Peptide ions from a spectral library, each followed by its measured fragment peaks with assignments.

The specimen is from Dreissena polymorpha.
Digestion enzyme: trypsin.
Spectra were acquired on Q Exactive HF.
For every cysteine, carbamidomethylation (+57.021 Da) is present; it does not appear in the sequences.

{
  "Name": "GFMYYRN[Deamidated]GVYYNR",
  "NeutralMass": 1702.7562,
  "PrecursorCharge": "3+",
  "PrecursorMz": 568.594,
  "masses": [120.081, 129.102, 130.086, 136.076, 143.118, 145.097, 147.113, 157.134, 158.092, 159.092, 173.128, 175.119, 177.102, 185.128, 187.144, 201.124, 205.097, 267.115, 272.135, 294.181, 421.253, 452.224, 549.283, 554.284, 598.261, 603.291, 615.283, 619.395, 632.293, 652.853, 684.821, 729.302, 750.339, 771.382, 840.420, 884.462, 886.400, 912.452, 983.532, 1011.527],
  "heights": [999, 539, 150, 602, 113, 99, 245, 363, 83, 138, 132, 356, 650, 323, 90, 104, 137, 99, 99, 440, 132, 94, 79, 84, 138, 103, 163, 130, 117, 374, 256, 160, 321, 407, 115, 84, 179, 115, 143, 233],
  "annotation": ["immonium F", "", "", "immonium Y", "", "", "", "", "y1-NH3", "", "", "y1", "a2", "", "", "", "b2", "", "y2-NH3", "", "", "y3", "", "", "y4-NH3", "y9++", "y4", "", "", "", "y10++", "", "y11++", "y6", "", "", "y7", "", "", ""]
}
Match confidence: 0.98